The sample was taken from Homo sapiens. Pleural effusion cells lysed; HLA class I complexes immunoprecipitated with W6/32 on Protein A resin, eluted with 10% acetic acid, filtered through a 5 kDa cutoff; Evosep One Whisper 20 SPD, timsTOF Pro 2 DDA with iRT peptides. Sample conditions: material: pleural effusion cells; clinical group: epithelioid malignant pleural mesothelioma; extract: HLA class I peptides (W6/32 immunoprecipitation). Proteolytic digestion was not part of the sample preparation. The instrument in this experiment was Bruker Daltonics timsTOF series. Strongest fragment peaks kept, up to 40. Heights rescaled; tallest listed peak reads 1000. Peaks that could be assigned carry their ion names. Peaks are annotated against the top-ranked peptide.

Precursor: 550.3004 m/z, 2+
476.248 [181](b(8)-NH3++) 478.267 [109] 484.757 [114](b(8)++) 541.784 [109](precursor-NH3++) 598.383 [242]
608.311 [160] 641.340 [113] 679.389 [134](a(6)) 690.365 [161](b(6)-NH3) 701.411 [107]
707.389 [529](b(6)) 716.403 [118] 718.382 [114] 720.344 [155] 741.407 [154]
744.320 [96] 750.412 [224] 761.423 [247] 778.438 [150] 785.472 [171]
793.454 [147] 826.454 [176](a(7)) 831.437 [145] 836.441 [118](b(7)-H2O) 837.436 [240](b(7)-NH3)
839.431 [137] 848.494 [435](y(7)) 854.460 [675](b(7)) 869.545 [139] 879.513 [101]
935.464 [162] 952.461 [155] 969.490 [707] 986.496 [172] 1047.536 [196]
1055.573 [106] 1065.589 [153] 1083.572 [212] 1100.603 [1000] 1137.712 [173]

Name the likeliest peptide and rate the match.
NHSRIVFNL
Match confidence: 99%

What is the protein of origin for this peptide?
Gem-associated protein 5 (GEMIN5, Q8TEQ6), residues 332 to 340.

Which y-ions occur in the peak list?
y7.